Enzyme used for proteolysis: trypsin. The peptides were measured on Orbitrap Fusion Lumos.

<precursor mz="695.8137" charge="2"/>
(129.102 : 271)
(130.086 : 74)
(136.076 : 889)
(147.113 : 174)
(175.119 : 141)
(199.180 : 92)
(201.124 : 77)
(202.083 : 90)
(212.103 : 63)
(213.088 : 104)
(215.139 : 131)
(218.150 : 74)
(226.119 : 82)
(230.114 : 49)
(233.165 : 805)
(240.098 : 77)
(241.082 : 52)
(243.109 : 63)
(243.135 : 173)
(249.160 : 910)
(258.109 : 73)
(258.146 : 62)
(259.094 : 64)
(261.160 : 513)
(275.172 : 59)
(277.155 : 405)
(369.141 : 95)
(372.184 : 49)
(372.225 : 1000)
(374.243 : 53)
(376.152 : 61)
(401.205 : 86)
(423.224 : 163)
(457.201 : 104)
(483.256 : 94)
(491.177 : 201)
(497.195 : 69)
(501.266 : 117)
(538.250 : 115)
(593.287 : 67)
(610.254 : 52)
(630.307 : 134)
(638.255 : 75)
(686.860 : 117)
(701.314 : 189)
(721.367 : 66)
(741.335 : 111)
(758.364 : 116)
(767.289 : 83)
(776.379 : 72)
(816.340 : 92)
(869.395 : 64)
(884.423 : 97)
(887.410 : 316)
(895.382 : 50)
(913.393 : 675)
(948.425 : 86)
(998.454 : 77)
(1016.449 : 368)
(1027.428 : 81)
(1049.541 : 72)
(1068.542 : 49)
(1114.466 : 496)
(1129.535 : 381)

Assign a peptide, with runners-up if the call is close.
YLSNPDYN(deam)FEK [near certain]

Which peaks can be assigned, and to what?
m/z 147.113: y1+
m/z 423.224: y3+
m/z 538.250: y4+
m/z 701.314: y5+
m/z 816.340: y6+
m/z 913.393: y7+
m/z 457.201: y7++
m/z 1027.428: y8+
m/z 1114.466: y9+
m/z 277.155: b2+
m/z 129.102: y1-H2O+
m/z 130.086: y1-NH3+
m/z 258.146: y2-H2O+
m/z 895.382: y7-H2O+
m/z 249.160: a2+
m/z 376.152: int PDY
m/z 491.177: int PDYN(deam)
m/z 767.289: int PDYN(deam)FE
m/z 136.076: immonium Y

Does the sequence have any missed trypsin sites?
None present.